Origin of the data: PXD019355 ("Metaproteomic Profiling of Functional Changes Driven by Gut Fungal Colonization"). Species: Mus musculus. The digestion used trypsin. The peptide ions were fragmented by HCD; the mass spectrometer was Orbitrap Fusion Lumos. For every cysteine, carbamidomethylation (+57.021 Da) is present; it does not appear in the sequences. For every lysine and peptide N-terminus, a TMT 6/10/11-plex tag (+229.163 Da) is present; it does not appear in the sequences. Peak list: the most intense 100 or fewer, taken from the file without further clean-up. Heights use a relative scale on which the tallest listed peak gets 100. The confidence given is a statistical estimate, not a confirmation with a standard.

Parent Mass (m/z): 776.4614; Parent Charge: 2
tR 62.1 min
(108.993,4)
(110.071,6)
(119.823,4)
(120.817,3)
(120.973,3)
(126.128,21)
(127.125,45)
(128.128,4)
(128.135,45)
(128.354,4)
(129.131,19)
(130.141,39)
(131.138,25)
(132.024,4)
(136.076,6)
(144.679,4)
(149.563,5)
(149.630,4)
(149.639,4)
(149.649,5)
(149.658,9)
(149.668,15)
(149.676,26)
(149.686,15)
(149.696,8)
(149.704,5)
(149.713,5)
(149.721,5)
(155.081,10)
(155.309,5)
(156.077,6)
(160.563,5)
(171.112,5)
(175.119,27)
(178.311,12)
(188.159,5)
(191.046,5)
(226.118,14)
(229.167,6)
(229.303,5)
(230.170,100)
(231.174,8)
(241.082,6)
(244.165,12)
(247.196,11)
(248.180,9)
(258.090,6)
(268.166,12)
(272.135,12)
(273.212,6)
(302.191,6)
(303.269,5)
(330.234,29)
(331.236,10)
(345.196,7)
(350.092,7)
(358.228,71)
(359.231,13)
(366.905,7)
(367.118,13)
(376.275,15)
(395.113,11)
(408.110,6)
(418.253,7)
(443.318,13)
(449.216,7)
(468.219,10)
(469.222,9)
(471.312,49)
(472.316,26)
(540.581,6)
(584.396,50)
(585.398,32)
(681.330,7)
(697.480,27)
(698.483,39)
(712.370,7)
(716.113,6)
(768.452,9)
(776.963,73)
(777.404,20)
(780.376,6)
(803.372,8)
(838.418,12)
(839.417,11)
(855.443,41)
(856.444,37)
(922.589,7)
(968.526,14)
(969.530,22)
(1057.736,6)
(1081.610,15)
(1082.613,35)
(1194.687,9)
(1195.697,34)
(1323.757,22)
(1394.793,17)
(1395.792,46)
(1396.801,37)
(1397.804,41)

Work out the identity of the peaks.
175.12 y1 +R, 855.44 y7, 968.53 y8 +I, 1081.61 y9 +I, 1194.69 y10 +I, 358.23 b1 +Q, 471.31 b2 +I, 584.40 b3 +I, 697.48 b4 +I, 922.59 b6 +PQ, 272.14 y2-NH3, 838.42 y7-NH3, 330.23 a1, 443.32 a2, 468.22 int. PQNQ, 681.33 int. PQNQVN, 230.17 whole tag, 126.13 tag reporter, 127.13 tag reporter, 128.13 tag reporter, 128.14 tag reporter, 129.13 tag reporter, 130.14 tag reporter, 131.14 tag reporter, 231.17 whole tag isotope, 331.24 a1 isotope, 359.23 b1 isotope, 472.32 b2 isotope, 585.40 b3 isotope, 839.42 y7-NH3 isotope, 856.44 y7 isotope

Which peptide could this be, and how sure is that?
QIIIPQNQVNR
Est. probability: 99%

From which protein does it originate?
Rab GDP dissociation inhibitor alpha (Gdi1, P50396), residues 318 to 328; it is shared, with other genes numbering 1.

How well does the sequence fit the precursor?
The calculated value is m/z 776.4621, and the resulting error is -0.8 ppm.